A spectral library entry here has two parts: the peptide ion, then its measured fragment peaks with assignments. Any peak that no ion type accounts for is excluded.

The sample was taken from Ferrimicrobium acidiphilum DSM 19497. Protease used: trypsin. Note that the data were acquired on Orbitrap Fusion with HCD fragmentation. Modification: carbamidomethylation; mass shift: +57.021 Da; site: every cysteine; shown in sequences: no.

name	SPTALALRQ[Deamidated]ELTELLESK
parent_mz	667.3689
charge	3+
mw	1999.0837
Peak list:
(157.10 : 21)[a2+] (185.09 : 17)[b2+] (234.15 : 13)[y2+] (286.14 : 6)[b3+] (339.17 : 5)[b4-H2O+]
(357.18 : 7)[b4+] (363.19 : 6)[y3+] (470.26 : 6)[b5+] (589.35 : 5)[y5+] (638.36 : 27)[y17+++]
(638.69 : 48)[y17+++ M+1] (661.37 : 12)[prec-H2O+++] (661.70 : 21)[prec-NH3+++] (673.86 : 7)[y11++] (674.36 : 7)[y11++ M+1]
(718.39 : 7)[y6+] (730.40 : 12)[y12++] (730.91 : 13)[y12++ M+1] (765.93 : 57)[y13++] (766.43 : 59)[y13++ M+1]
(819.45 : 11)[y7+] (822.47 : 55)[y14++] (822.97 : 74)[y14++ M+1] (857.99 : 55)[y15++] (858.49 : 65)[y15++ M+1]
(899.51 : 9)[y16-H2O++] (908.51 : 80)[y16++] (909.01 : 100)[y16++ M+1] (957.03 : 8)[y17++] (1068.57 : 5)[b10+]
Certainty: 0.95

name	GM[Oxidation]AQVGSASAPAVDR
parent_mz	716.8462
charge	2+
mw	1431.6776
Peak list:
(205.06 : 9)[b2+] (276.10 : 8)[b3+] (404.16 : 10)[b4+] (503.23 : 16)[b5+] (557.30 : 22)[y5+]
(628.34 : 11)[y6+] (786.41 : 16)[y8+] (873.45 : 19)[y9+] (930.47 : 100)[y10+] (1029.54 : 41)[y11+]
Certainty: 0.99

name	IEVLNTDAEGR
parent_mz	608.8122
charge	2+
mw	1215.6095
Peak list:
(201.09 : 18)[int(AE)] (215.14 : 33)[a2+] (243.13 : 100)[b2+] (342.20 : 34)[b3+] (432.22 : 13)[y4+]
(547.25 : 24)[y5+] (745.31 : 15)[y7-NH3+] (762.34 : 73)[y7+] (858.41 : 11)[y8-NH3+] (875.43 : 63)[y8+]
(974.49 : 78)[y9+] (1103.53 : 10)[y10+]
Certainty: 0.99

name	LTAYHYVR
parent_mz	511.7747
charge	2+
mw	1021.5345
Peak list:
(110.07 : 21)[H immonium] (136.08 : 38)[Y immonium] (175.12 : 31)[y1+] (187.14 : 26)[a2+] (197.13 : 39)[b2-H2O+]
(215.14 : 25)[b2+] (268.17 : 28)[b3-H2O+] (287.66 : 21)[y4++] (369.19 : 35)[y5++] (404.71 : 58)[y6++]
(437.25 : 31)[y3+] (455.23 : 48)[y7++] (574.31 : 61)[y4+] (737.37 : 66)[y5+] (808.41 : 100)[y6+]
(909.45 : 41)[y7+]
Certainty: 0.99